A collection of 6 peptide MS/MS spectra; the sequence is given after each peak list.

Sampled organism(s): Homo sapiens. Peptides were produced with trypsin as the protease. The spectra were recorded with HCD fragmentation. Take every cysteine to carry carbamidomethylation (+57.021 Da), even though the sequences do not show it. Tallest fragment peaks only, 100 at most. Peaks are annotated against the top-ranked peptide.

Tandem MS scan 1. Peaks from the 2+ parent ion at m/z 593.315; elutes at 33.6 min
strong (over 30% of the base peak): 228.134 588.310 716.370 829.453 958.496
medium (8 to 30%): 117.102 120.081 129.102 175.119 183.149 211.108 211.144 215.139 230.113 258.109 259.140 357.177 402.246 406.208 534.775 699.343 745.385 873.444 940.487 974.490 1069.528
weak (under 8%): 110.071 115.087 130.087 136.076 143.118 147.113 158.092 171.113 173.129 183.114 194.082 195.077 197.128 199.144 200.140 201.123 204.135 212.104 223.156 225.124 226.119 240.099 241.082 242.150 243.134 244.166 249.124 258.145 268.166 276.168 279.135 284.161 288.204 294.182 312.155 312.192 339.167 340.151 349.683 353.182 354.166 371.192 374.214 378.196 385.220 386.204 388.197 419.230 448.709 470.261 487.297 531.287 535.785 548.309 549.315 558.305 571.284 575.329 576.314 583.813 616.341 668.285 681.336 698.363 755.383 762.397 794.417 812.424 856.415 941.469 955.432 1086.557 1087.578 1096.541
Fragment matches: int(GI-CO) (143.118), y1-NH3 (158.092), int(GI) (171.113), y1 (175.119), a2 (200.140), b2-NH3 (211.108), int(EL-CO) (215.139), int(EL-H2O) (225.124), b2 (228.134), int(QE-CO) (230.113), int(QE-H2O) (240.099), int(LQ) (242.150), int(EL) (243.134), int(QE) (258.109), y2 (288.204), b3-H2O (339.167), b3-NH3 (340.151), y7-H2O(2+) (349.683), int(QEL-H2O) (353.182), b3 (357.177), int(QEL) (371.192), y4-NH3 (385.220), y4 (402.246), b4 (470.261), y5 (531.287), y10-H2O(2+) (534.775), y6-NH3 (571.284), y6 (588.310), y7-H2O (698.363), y7-NH3 (699.343), y7 (716.370), y8-NH3 (812.424), y8 (829.453), y9-H2O (940.487), y9-NH3 (941.469), y9 (958.496), y10-NH3 (1069.528), y10 (1086.557)
First choice: VQELQGEGGIR
Chance of being right: 0.99
PTMs: none
Backbone bonds with an ion: 9 of 10

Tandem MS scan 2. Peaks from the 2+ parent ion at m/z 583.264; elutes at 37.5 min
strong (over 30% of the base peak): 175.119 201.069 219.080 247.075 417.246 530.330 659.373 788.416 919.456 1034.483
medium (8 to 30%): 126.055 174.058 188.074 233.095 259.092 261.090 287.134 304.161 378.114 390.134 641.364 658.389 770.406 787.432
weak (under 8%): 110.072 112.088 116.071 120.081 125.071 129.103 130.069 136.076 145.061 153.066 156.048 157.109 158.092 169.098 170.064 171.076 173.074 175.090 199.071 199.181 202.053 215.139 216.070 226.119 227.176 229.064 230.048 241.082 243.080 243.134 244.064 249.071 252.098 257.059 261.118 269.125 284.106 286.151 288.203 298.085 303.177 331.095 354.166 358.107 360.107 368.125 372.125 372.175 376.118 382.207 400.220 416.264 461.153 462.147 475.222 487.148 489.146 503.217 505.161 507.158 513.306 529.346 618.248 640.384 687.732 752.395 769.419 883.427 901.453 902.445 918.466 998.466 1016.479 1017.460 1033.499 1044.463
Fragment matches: imm R-NH3 (112.088), y1-H2O (157.109), y1-NH3 (158.092), y1 (175.119), int(II-CO) (199.181), int(EI-CO) (215.139), a2 (219.080), int(II) (227.176), b2-H2O (229.064), int(ME-CO) (233.095), int(EE-H2O) (241.082), int(ME-H2O) (243.080), int(EI) (243.134), b2 (247.075), int(EE) (259.092), int(ME) (261.090), y2-H2O (286.151), y2-NH3 (287.134), y2 (304.161), int(EEI-H2O) (354.166), int(DME-H2O) (358.107), b3-H2O (360.107), int(MEE-H2O) (372.125), int(EEI) (372.175), int(DME) (376.118), b3 (378.114), int(MEE) (390.134), y3-NH3 (400.220), y3 (417.246), b4-H2O (489.146), int(MEEI) (503.217), int(DMEE) (505.161), b4 (507.158), y4-NH3 (513.306), y4 (530.330), y5-H2O (641.364), y5 (659.373), y6-H2O (770.406), y6 (788.416), y7-H2O (901.453), y7 (919.456), y8-H2O (1016.479), y8-NH3 (1017.460), y8 (1034.483)
First choice: MDMEEIIQ[Deamidated]R
Chance of being right: 0.99
PTMs: deamidation on Q8
Backbone bonds with an ion: 8 of 8

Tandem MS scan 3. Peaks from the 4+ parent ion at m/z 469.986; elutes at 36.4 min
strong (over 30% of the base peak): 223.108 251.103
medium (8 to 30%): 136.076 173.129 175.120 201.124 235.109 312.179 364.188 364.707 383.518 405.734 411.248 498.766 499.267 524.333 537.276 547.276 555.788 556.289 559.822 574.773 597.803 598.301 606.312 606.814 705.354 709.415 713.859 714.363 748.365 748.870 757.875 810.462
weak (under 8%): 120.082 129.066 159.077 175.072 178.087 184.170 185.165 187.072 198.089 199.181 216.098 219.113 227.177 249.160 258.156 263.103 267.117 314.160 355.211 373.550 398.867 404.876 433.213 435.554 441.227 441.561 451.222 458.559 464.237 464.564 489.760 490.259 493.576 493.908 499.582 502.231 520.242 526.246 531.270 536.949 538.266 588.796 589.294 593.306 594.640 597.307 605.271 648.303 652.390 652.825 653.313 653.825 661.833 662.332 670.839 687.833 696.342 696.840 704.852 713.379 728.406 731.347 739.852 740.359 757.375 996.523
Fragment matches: imm Y (136.076), int(TG) (159.077), int(IS-CO) (173.129), int(SS) (175.072), y1 (175.120), int(GE) (187.072), int(SQ-H2O) (198.089), int(IS) (201.124), int(SQ) (216.098), a2 (223.108), b2 (251.103), y2 (312.179), y6(2+) (355.211), b3 (364.188), y7(2+) (405.734), y3 (411.248), b4-H2O (433.213), b4 (451.222), y9-H2O(2+) (489.760), y9-H2O(2+) iso1 (490.259), y9(2+) (498.766), y9(2+) iso1 (499.267), b5-H2O (520.242), y4 (524.333), y10-NH3(2+) (547.276), y10(2+) (555.788), y10(2+) iso1 (556.289), y16(3+) (597.307), y11-NH3(2+) (597.803), y11-NH3(2+) iso1 (598.301), y11(2+) (606.312), y11(2+) iso1 (606.814), b6-H2O (648.303), y5 (652.390), y12-NH3(2+) (661.833), y12-NH3(2+) iso1 (662.332), y13-H2O(2+) (704.852), y13-H2O(2+) iso1 (705.354), y6 (709.415), y13(2+) (713.859), y13(2+) iso1 (714.363), y14-H2O(2+) (748.365), y14-H2O(2+) iso1 (748.870), y14(2+) (757.375), y14(2+) iso1 (757.875), y7 (810.462), y9 (996.523)
First choice: SYISSQTNGETGQLVHR
Chance of being right: 0.99
PTMs: none
Backbone bonds with an ion: 14 of 16

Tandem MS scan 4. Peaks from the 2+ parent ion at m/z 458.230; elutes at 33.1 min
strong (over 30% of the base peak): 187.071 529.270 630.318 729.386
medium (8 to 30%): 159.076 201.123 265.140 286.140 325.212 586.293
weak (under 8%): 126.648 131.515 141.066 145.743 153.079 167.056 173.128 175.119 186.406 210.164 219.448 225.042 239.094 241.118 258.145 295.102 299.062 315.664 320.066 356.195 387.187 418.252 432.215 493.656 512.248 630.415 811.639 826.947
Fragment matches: a2 (159.076), int(VT-CO) (173.128), y1 (175.119), b2 (187.071), int(VT) (201.123), a3 (258.145), y4(2+) (265.140), b3 (286.140), y5(2+) (315.664), y6-H2O(2+) (356.195), b4 (387.187), y3 (432.215), y4-NH3 (512.248), y4 (529.270), y5 (630.318), y6 (729.386)
First choice: DAVTPQER
Chance of being right: 0.98
PTMs: none
Backbone bonds with an ion: 5 of 7

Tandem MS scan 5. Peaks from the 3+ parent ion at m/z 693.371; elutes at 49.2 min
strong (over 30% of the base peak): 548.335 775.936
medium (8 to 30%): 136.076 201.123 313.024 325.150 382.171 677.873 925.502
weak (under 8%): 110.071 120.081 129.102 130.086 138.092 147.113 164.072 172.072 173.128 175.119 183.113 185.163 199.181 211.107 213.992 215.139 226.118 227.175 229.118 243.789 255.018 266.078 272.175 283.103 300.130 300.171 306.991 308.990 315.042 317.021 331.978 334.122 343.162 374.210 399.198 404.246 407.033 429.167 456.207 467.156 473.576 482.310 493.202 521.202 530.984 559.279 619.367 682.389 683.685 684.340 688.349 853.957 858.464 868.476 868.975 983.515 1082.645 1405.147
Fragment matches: int(NG) (172.072), y1 (175.119), int(LL-CO) (199.181), a2 (201.123), b2-H2O (211.107), int(QP) (226.118), int(LL) (227.175), b2 (229.118), int(NGQ) (300.130), b3-H2O (325.150), b3 (343.162), b4-H2O (382.171), int(VNGQ) (399.198), int(PVGSD) (456.207), y9(2+) (548.335), y12(2+) (677.873), y14(2+) (775.936), y16(2+) (868.476), y16(2+) iso1 (868.975), y17(2+) (925.502)
First choice: EVNGQPVGSDPRALQELLR
Chance of being right: 0.90
PTMs: none
Backbone bonds with an ion: 6 of 18

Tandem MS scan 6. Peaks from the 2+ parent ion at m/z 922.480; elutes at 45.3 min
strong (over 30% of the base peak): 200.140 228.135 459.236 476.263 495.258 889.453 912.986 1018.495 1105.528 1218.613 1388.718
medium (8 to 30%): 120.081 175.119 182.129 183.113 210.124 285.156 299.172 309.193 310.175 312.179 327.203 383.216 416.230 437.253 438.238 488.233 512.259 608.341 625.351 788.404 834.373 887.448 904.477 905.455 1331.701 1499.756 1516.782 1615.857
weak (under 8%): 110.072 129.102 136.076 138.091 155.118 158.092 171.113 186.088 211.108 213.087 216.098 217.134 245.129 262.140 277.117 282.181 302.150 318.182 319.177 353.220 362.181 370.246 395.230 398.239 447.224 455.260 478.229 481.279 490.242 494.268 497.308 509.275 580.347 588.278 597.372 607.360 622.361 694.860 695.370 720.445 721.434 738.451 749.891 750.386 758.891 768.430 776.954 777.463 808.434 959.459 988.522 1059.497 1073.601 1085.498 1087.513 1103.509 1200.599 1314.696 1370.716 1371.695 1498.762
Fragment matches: imm H (110.072), imm Y (136.076), y1-NH3 (158.092), int(GL) (171.113), y1 (175.119), int(QG) (186.088), a2 (200.140), b2-H2O (210.124), b2-NH3 (211.108), b2 (228.135), int(VQG) (285.156), int(QGL) (299.172), b3-H2O (309.193), b3-NH3 (310.175), y2 (312.179), b3 (327.203), y3 (383.216), int(VQGL) (398.239), b4-H2O (437.253), b4-NH3 (438.238), b4 (455.260), b5-H2O (494.268), b5-NH3 (495.258), y4 (512.259), b6-H2O (607.360), b6-NH3 (608.341), y5 (625.351), y12(2+) (694.860), b7-H2O (720.445), b7-NH3 (721.434), b7 (738.451), y13-H2O(2+) (749.891), y13-NH3(2+) (750.386), y13(2+) (758.891), y6 (788.404), y14(2+) (808.434), y7 (889.453), prec-H2O(2+) (912.986), y8 (1018.495), y9-H2O (1087.513), y9 (1105.528), y10-H2O (1200.599), b12-NH3 (1314.696), y12-H2O (1370.716), y12-NH3 (1371.695), y12 (1388.718), y13-H2O (1498.762), y13-NH3 (1499.756), y13 (1516.782), y14 (1615.857)
First choice: QVVQGLLSETYLEAHR at M+1
Chance of being right: 0.90
PTMs: none
Backbone bonds with an ion: 12 of 15